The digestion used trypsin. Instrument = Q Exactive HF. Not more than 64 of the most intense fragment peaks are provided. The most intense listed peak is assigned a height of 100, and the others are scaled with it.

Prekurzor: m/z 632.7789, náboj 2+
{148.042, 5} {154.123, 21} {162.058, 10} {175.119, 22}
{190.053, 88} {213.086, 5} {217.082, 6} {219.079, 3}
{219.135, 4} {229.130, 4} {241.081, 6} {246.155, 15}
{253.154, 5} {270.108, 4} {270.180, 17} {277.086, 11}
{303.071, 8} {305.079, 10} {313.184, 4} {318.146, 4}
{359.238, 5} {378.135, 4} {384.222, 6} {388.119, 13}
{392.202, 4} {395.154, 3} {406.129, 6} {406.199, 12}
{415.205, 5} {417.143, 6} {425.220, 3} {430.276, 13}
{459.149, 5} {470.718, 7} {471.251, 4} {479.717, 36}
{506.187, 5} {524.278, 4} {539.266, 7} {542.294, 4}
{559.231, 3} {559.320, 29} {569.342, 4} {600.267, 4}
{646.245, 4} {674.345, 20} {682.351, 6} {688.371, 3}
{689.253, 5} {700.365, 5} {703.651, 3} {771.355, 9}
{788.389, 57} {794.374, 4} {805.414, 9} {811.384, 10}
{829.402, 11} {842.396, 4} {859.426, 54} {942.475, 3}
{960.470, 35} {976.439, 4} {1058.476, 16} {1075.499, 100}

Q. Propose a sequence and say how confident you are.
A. (ac)-M(ox)DTANDEALAR (prob. 99%)

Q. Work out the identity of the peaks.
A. 162.058 a1, 175.119 y1, 190.053 b1, 217.082 DT internal, 229.130 y2-NH3, 241.081 b2-CH4SO, 246.155 y2, 277.086 a2, 305.079 b2, 359.238 y3, 378.135 a3, 388.119 b3-H2O, 406.129 b3, 430.276 y4, 459.149 b4-H2O, 542.294 y5-NH3, 559.320 y5, 674.345 y6, 771.355 y7-NH3, 788.389 y7, 842.396 y8-NH3, 859.426 y8, 960.470 y9, 1058.476 y10-NH3, 1075.499 y10

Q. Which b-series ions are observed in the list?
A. b1, b2 and b3.

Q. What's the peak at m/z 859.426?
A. Peak m/z 859.426 -> y8: the last 8 residues (ANDEALAR), charge 1+.

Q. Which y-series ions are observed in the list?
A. y1, y2, y3, y4, y5, y6, y7, y8, y9 and y10.

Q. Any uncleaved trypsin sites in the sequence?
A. None were missed.